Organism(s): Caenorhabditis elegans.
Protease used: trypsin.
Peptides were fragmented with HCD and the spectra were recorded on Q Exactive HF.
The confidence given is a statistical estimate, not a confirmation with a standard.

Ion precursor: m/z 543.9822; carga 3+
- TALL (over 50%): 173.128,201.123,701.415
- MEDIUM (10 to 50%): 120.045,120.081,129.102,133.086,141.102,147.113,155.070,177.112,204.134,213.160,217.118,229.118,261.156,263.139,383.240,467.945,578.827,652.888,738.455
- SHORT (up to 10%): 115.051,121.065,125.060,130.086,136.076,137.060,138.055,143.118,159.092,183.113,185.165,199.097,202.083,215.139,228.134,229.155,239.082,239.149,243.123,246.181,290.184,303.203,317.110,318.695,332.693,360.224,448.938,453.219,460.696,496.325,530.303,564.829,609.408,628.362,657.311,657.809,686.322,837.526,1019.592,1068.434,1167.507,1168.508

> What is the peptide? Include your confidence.
- DLPPAGK[GG]VELIHVK, probability 0.99

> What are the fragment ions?
201.12: a2 | 701.42: y12^2+ | 652.89: y11^2+ | 467.95: y12^3+ | 229.12: b2 | 147.11: y1 | 129.10: y1-H2O | 383.24: y3 | 738.46: y6 | 609.41: y5 | 246.18: y2 | 837.53: y7 | 130.09: y1-NH3 | 229.16: y2-NH3 | 496.33: y4